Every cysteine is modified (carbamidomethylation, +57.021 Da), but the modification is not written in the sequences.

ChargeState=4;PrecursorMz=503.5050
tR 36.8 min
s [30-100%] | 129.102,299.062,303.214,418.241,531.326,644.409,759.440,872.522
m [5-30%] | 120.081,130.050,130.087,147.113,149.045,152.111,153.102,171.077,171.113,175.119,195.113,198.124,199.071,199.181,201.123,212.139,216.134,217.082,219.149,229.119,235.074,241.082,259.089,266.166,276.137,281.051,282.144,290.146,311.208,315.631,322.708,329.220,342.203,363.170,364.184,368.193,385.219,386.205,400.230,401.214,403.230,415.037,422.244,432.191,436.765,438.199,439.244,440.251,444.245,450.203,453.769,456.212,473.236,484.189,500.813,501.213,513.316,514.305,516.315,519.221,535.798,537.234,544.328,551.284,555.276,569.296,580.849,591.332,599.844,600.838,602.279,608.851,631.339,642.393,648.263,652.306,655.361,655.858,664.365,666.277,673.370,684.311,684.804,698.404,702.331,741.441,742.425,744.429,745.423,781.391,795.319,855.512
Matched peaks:
129.10  y1-H2O
130.09  y1-NH3
147.11  y1
152.11  y2++
198.12  internal SK-H2O
199.07  internal SE-H2O
201.12  internal ID-CO
212.14  b2-CH4SO
216.13  internal SK
217.08  internal SE
229.12  internal ID
235.07  internal M[Oxidation]S
266.17  y4++
276.14  b2
303.21  y2
311.21  internal SKI-H2O
322.71  y5++
329.22  internal SKI
342.20  internal IDL
363.17  b3
385.22  internal LDR
386.21  b4-CH4SO
400.23  y3-H2O
401.21  y3-NH3
418.24  y3
432.19  b4-H2O
436.77  y7++
444.25  internal SKID
450.20  b4
473.24  b5-CH4SO
500.81  y8++
513.32  y4-H2O
519.22  b5-H2O
531.33  y4
537.23  b5
544.33  y9++
599.84  y10-H2O++
602.28  b6-CH4SO
608.85  y10++
644.41  y5
648.26  b6-H2O
664.37  y11-H2O++
666.28  b6
673.37  y11++
759.44  y6
795.32  b7
872.52  y7
Candidates:
#1 KM[Oxidation]SSSEEESKIDLLDRK | 99%
Modified residues: oxidation on M2
Chemical formula: C82H143N23O33S
Calculated mass: 2009.9939 Da
Protein match: Tyrosine--tRNA ligase, cytoplasmic (YARS1, P54577)

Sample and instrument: The sample is from Homo sapiens. Fragmented using HCD.